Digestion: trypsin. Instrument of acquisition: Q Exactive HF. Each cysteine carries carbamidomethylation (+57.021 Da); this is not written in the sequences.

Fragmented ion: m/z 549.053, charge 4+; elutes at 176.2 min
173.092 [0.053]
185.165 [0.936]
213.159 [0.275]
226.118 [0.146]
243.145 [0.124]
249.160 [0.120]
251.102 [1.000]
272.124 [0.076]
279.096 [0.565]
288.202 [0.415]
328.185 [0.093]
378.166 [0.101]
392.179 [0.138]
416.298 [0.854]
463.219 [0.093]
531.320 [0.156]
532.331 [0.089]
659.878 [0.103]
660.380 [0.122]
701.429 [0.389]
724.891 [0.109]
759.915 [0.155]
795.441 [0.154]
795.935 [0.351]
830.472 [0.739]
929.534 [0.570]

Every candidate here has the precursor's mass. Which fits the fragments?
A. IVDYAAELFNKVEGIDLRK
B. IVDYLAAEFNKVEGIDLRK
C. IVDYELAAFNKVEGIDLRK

Candidate B: IVDYLAAEFNKVEGIDLRK. The matched b and y ions number 8 for A, 10 for B and 8 for C.

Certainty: 0.99
Peak identities: 416.298 [y3], 531.320 [y4], 701.429 [y6], 830.472 [y7], 929.534 [y8], 659.878 [y11^2], 759.915 [y13^2], 795.441 [y14^2], 213.159 [b2], 328.185 [b3], 185.165 [a2], 243.145 [NK internal], 251.102 [DY-CO internal], 272.124 [AAE internal], 279.096 [DY internal], 378.166 [VDY internal], 392.179 [DYL internal], 463.219 [DYLA internal], 660.380 [y11^2+i]